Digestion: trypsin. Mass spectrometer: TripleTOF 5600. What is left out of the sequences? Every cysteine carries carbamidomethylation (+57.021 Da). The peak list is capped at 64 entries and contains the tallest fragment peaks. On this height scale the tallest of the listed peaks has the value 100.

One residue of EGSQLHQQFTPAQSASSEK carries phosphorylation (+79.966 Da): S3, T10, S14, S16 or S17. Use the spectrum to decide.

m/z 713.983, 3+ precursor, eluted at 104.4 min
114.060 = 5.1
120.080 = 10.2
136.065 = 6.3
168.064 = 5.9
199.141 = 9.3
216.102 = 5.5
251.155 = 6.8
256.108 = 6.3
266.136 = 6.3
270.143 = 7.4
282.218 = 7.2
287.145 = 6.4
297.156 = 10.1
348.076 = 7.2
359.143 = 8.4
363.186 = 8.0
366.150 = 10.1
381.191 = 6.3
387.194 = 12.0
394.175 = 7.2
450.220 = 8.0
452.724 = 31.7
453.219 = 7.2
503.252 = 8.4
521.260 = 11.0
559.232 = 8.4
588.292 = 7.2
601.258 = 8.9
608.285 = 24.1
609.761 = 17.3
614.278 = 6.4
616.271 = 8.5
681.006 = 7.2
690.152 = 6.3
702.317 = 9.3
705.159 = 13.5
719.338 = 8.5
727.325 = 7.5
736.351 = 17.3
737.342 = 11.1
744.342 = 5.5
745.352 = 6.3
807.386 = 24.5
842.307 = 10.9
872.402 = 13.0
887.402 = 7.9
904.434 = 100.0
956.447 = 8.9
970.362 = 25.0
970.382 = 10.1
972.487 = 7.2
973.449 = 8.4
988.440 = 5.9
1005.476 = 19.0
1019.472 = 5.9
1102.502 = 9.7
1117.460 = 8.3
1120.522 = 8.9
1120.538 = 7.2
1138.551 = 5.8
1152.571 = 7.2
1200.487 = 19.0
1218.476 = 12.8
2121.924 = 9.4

The observation of y10 at 1005.476 and y11 at 1152.571 is consistent with S3 and inconsistent with T10. Fits S3, not S14: y9++ at 452.724, y8 at 807.386 and y9 at 904.434. It is S3, and not S16, that fits y9++ at 452.724, y8 at 807.386 and y9 at 904.434. The location is S3: EGS(ph)QLHQQFTPAQSASSEK.

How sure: confident, 99%
Explained peaks:
120.080  Imm-F
270.143  int. TPA
297.156  int. PAQ
363.186  y3
450.220  y4
452.724  y9++
503.252  y10++
521.260  y5
559.232  b9-H2O++
608.285  y6
609.761  b10-H2O++
736.351  y7
807.386  y8
842.307  b7-H2O
887.402  y9-NH3
904.434  y9
970.382  b8-H2O
988.440  y10-NH3
1005.476  y10
1117.460  b9-H2O
1152.571  y11
1218.476  b10-H2O